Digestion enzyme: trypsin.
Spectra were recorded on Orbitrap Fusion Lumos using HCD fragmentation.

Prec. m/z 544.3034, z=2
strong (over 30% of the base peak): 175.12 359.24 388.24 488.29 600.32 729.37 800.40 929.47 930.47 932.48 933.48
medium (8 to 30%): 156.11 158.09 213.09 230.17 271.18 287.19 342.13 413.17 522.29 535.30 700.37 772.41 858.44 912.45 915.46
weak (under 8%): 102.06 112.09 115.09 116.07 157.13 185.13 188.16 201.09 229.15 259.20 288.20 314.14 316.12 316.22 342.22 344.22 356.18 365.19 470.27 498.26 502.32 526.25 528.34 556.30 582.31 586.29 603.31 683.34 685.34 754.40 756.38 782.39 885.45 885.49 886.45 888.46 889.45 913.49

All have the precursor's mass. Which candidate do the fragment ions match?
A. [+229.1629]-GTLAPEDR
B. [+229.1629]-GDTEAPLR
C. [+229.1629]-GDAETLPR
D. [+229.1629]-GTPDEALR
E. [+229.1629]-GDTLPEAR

It is D, [+229.1629]-GTPDEALR.

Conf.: 99%
Labelled peaks: 600.32 [b(4)]; 488.29 [y(4)]; 729.37 [b(5)]; 175.12 [y(1)]; 800.40 [b(6)]; 388.24 [b(2)]; 359.24 [y(3)]; 700.37 [y(6)]; 230.17 [tag ion]; 772.41 [a(6)]; 158.09 [y(1)-NH3]; 271.18 [y(2)-NH3]; 287.19 [b(1)]; 413.17 [PDEA internal]; 342.13 [PDE internal]; 213.09 [PD internal]; 535.30 [prec-H2O++]; 913.49 [b(7)]; 683.34 [y(6)-NH3]; 885.49 [a(7)]; 470.27 [y(4)-H2O]; 288.20 [y(2)]; 157.13 [AL-CO internal]; 102.06 [imm E]; 342.22 [y(3)-NH3]; 259.20 [a(1)]; 201.09 [EA internal]; 112.09 [imm R-NH3]; 586.29 [y(5)-NH3]; 782.39 [b(6)-H2O]; 185.13 [AL internal]; 603.31 [y(5)]; 526.25 [PDEAL internal]; 316.12 [DEA internal]; 314.14 [TPD internal]; 582.31 [b(4)-H2O]